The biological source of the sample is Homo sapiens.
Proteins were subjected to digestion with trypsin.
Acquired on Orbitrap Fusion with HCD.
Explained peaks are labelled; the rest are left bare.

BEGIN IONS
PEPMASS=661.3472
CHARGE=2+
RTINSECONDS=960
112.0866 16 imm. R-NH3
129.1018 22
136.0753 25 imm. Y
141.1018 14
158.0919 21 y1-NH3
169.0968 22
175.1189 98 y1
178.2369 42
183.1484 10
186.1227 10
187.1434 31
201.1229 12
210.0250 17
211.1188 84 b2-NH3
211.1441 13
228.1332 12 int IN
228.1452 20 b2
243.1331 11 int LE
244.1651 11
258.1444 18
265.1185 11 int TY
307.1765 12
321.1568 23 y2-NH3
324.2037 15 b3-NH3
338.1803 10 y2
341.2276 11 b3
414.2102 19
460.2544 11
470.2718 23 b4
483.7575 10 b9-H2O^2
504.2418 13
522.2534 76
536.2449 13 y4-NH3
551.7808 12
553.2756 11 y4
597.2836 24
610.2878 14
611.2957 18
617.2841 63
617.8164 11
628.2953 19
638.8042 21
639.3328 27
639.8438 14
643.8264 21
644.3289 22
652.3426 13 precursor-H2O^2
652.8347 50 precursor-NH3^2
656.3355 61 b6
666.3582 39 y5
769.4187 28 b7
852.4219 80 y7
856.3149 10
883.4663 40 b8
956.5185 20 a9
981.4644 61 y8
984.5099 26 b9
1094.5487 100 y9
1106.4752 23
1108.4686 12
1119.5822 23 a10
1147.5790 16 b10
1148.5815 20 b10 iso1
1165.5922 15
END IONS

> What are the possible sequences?
ARLEGEINTYR (prob. 99%)

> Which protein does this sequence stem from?
Keratin, type I cuticular Ha2 (KRT32, Q14532), residues 387 to 397.

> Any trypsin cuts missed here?
It contains 1, located after R2.

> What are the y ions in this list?
y1, y2, y4, y5, y7, y8 and y9.